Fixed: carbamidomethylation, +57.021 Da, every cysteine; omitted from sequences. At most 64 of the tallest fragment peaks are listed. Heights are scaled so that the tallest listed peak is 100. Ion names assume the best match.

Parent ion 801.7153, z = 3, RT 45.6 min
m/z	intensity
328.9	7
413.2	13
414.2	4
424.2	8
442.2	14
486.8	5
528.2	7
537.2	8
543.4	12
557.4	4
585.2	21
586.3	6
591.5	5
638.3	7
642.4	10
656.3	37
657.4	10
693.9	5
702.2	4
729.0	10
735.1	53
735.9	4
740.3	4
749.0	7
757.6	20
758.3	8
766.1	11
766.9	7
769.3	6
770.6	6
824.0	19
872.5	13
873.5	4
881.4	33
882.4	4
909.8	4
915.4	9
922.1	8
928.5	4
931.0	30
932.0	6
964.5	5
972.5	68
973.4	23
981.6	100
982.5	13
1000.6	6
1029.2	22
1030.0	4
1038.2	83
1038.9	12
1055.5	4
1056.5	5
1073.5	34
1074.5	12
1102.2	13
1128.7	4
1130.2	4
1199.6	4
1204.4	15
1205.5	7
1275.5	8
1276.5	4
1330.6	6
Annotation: {"981.6": "y18++", "1038.2": "y19++", "972.5": "y9", "735.1": "y20+++", "656.3": "y6", "1073.5": "y10", "881.4": "y16++", "931.0": "y17++", "973.4": "y9 isotope", "1029.2": "y19-H2O++", "585.2": "y5", "757.6": "b7 or y14-H2O++", "824.0": "y15++", "1204.4": "y11", "442.2": "b4", "1102.2": "y20++", "872.5": "b8", "413.2": "y3", "543.4": "b5", "1074.5": "y10 isotope", "766.1": "y14++", "657.4": "y6 isotope", "642.4": "b6", "915.4": "y8", "424.2": "b4-H2O", "1275.5": "y12", "922.1": "y17-H2O++", "537.2": "y10++", "528.2": "y4", "1205.5": "y11 isotope", "1330.6": "b12", "586.3": "y5 isotope", "1000.6": "b9", "769.3": "y7-H2O", "486.8": "y9++", "1199.6": "b11", "1276.5": "y12 isotope", "1128.7": "b10", "414.2": "y3 isotope", "873.5": "b8 isotope", "740.3": "b7-NH3"}
Top candidate: SLKLTVDDQQAMTGQMAGDHTR 0.99
Elemental formula: C97H163N31O36S2
Share of listed intensity explained: 85%
Backbone bonds with an ion: 17 of 21
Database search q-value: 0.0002
Observed mass: 2402.124 Da

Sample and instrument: Species in the dataset: Mus musculus and Rattus norvegicus. The sample: material: brain membrane fraction; treatment: affinity purification with anti-NRX1-3; method: Orbitrap Elite, CID top10. Protein cleavage by trypsin. How were the ions fragmented? By CID. Expect fragment mass errors of up to 0.5 m/z.